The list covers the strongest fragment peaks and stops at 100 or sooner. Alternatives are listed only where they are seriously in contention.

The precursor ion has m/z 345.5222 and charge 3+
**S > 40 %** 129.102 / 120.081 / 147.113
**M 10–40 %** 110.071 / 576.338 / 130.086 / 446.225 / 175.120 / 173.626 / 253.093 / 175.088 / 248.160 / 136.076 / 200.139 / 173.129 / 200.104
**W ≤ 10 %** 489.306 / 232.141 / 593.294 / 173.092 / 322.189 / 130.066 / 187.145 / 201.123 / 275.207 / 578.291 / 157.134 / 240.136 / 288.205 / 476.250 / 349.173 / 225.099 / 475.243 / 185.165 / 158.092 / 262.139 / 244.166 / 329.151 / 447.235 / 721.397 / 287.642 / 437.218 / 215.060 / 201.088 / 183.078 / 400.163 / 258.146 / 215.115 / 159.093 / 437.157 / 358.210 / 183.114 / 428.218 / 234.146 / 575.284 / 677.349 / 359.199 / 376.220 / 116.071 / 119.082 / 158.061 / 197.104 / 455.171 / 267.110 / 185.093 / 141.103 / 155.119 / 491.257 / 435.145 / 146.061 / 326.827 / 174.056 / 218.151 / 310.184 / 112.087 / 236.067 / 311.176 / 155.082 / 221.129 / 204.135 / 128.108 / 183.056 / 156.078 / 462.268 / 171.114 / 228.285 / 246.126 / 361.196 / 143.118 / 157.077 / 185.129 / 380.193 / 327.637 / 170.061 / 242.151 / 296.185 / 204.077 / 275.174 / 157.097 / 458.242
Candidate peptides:
* LAEKFPSDK (almost certain, 99%)
Mods: none
Monoisotopic mass: 1033.5444 Da
Bond coverage: 7 of 8
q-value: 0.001
Protein: aralkylamine N-acetyltransferase (101737915, A0A8R2M2H8)
Location: 128-136
Organism: Bombyx mori
Precursor neutral mass: 1033.545 Da
Residues whose order the peaks leave open: L1-A2
Annotation: 120.081 (imm(F)), 129.102 (y1-H2O), 130.086 (y1-NH3), 147.113 (y1), 157.134 (a2), 175.088 (y3^2), 185.129 (b2), 262.139 (y2), 349.173 (y3), 361.196 (y6^2), 428.218 (y4-H2O), 446.225 (y4), 476.250 (internal-AEKF), 575.284 (y5-H2O), 593.294 (y5), 721.397 (y6)

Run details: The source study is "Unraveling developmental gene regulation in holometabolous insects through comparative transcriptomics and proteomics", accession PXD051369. Sample organism: Bombyx mori. Experimental condition: material: whole animal; time: egg, freshly laid (white); stage: egg. The enzyme used for digestion was trypsin. The measurements used Orbitrap Exploris 480 as the mass spectrometer and HCD for fragmentation.